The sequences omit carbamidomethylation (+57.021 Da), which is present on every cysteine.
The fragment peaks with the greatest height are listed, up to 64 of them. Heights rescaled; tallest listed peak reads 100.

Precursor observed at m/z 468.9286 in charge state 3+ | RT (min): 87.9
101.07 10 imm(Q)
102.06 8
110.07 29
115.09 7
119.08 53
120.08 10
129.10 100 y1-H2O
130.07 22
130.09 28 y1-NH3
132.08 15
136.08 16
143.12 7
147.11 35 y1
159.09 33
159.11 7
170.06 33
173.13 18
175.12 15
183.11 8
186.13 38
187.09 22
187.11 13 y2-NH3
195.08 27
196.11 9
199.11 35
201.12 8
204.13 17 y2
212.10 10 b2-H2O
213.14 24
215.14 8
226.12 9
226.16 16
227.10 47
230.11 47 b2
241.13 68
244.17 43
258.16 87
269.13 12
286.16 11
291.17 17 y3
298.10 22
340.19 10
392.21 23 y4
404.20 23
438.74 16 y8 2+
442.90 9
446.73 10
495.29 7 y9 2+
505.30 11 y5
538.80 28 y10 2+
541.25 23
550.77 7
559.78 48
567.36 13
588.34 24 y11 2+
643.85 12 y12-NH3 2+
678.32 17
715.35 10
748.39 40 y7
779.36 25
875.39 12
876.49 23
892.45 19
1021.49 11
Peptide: TQVSLKDQITSGK (confident, 99%)
Molecular formula: C59H105N17O22
Monoisotopic mass: 1403.7620 Da
Error: +1.4 ppm
Matched intensity: 30%
Residues whose order the peaks leave open: T1-Q2, D7-Q8

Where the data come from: This sample is of Homo sapiens origin. Recorded for this sample: material: cell line; strain: PEO1. Cleavage enzyme: trypsin. Note that fragmentation was by HCD.